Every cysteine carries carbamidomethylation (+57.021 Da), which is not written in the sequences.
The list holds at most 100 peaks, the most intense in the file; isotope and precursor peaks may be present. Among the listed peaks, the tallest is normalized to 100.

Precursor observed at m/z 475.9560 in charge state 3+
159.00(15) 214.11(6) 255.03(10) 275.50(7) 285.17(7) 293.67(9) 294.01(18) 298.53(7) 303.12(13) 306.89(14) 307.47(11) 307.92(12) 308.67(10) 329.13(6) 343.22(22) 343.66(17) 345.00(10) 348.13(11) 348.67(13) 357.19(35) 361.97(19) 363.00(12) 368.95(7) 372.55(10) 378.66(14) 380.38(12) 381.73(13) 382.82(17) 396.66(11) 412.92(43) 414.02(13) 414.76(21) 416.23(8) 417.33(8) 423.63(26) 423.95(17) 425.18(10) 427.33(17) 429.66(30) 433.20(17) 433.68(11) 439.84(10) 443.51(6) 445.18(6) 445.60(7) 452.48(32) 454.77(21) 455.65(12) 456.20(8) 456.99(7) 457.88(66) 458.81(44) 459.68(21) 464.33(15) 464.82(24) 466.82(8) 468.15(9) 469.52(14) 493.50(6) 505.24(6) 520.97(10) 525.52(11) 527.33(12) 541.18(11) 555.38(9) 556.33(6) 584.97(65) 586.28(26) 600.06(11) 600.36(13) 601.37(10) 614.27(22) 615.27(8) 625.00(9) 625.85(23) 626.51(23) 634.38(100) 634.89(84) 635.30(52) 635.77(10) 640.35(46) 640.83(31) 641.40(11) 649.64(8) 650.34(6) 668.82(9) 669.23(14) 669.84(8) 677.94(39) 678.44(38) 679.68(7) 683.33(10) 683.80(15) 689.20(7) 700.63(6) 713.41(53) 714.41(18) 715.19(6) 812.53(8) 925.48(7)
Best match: ASVSRIVIERPAK - very high
Modifications: none; Formula: C62H112N20O18; Mass error: -0.1 ppm; Backbone bonds with an ion: 7 of 12; Measured neutral mass: 1424.846 Da; Residues the ladder does not order: S4-R5, V7-I8, E9-A12
Peak assignments: 634.38 is y11 2+ | 584.97 is y10 2+ | 713.41 is y6 or b7 | 640.35 is b12 2+ | 677.94 is y12 2+ | 357.19 is y6 2+ or b7 2+ | 452.48 is y12 3+ | 614.27 is b6 | 159.00 is b2 | 600.36 is y5 | 615.27 is b6 13C | 812.53 is y7 | 925.48 is y8

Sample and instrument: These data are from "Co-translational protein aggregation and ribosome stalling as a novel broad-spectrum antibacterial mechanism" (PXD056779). Species of origin: Escherichia coli. Experimental condition: material: cells. Proteolysis was carried out with trypsin. MS/MS acquired on LTQ Orbitrap Elite. Fragment tolerance: 0.5 m/z.